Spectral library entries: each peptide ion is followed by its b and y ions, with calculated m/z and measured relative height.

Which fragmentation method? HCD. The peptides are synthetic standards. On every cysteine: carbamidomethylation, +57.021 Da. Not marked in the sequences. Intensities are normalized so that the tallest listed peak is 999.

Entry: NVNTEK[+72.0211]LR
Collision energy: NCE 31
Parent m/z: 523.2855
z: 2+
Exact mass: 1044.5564
Ion m/z,norm. int.,assignment
175.12,174,y1
214.12,288,b2
288.20,81,y2
328.16,27,b3
359.71,13,y5 2+
379.69,6,b6 2+
429.21,3,b4
466.26,8,y7 2+
488.32,101,y3
558.25,2,b5
617.36,104,y4
718.41,242,y5
758.37,6,b6
832.45,999,y6
931.52,24,y7

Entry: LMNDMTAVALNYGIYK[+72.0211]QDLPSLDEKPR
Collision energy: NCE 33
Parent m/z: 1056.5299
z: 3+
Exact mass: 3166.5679
Ion m/z,norm. int.,assignment
175.12,150,y1
245.13,200,b2
272.17,225,y2
359.17,57,b3
400.27,151,y3
471.26,102,y8 2+
474.20,168,b4
527.80,26,y9 2+
529.31,308,y4
644.34,138,y5
749.40,73,y12 2+
757.42,79,y6
830.93,34,y13 2+
844.45,94,y7
915.98,36,y15 2+
941.51,999,y8
997.52,55,y16 2+
1054.59,418,y9
1111.08,39,y18 2+
1146.60,105,y19 2+
1169.62,352,y10
1282.17,40,y22 2+
1297.67,346,y11
1497.79,270,y12
1660.85,277,y13
1773.94,35,y14
1830.96,142,y15
1994.02,42,y16

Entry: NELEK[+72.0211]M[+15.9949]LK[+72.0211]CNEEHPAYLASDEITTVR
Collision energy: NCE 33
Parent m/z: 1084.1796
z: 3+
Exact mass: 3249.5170
Ion m/z,norm. int.,assignment
175.12,259,y1
244.09,699,b2
357.18,228,b3
486.22,156,b4
589.37,123,y5
718.41,293,y6
920.47,126,y8
991.51,263,y9
1104.59,247,y10
1267.65,153,y11
1338.69,169,y12
1435.74,999,y13
1572.80,104,y14

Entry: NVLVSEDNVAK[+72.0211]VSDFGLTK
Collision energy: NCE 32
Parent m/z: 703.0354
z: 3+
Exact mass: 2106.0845
Ion m/z,norm. int.,assignment
147.11,166,y1
214.12,999,b2
248.16,233,y2
283.17,22,y5 2+
327.20,693,b3
361.24,73,y3
418.27,180,y4
426.27,277,b4
433.73,8,y8 2+
513.30,10,b5
533.79,49,y9 2+
565.33,394,y5
569.31,16,y10 2+
618.85,26,y11 2+
621.32,16,b11 2+
642.35,30,b6
675.87,5,y12 2+
680.36,249,y6
714.37,18,b13 2+
757.37,131,b7
767.39,961,y7
845.42,5,b15 2+
866.46,758,y8
871.42,141,b8
947.49,22,y17 2+
970.48,111,b9
1041.52,47,b10
1066.58,381,y9
1137.61,547,y10
1236.68,33,y11
1241.64,11,b11
1340.71,7,b12
1350.73,17,y12
1465.75,10,y13
1681.83,30,y15

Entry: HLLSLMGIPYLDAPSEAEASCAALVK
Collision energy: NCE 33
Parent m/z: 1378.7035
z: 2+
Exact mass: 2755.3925
Ion m/z,norm. int.,assignment
147.11,187,y1
246.18,156,y2
251.15,928,b2
364.23,503,b3
451.27,290,b4
564.35,419,b5
695.39,281,b6
752.41,999,b7
819.44,183,y8
865.50,862,b8
1332.65,168,y13

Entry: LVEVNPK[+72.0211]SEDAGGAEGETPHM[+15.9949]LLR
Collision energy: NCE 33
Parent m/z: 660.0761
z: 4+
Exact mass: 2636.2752
Ion m/z,norm. int.,assignment
175.12,421,y1
213.16,392,b2
288.20,275,y2
400.20,229,y10 3+
599.80,184,y10 2+
695.00,206,y19 3+
733.01,159,y20 3+
746.34,302,b21 3+
766.03,369,y21 3+
784.03,341,b22 3+
785.37,323,y15 2+
809.05,999,y22 3+
813.39,461,b16 2+
842.07,578,y23 3+
893.41,417,y17 2+
928.43,448,b18 2+
993.47,247,y18 2+
1041.99,364,y19 2+
1099.01,349,y20 2+

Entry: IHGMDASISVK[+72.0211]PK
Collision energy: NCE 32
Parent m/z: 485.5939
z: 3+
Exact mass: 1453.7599
Ion m/z,norm. int.,assignment
147.11,261,y1
222.64,25,y3 2+
244.17,761,y2
251.15,202,b2
277.62,25,b5 2+
308.17,45,b3
315.69,46,y5 2+
439.21,77,b4
444.28,378,y3
543.35,193,y4
554.24,77,b5
625.28,245,b6
630.38,999,y5
671.35,27,y12 2+
712.31,320,b7
743.47,135,y6
825.39,122,b8
830.50,49,y7
912.42,5,b9
1011.49,8,b10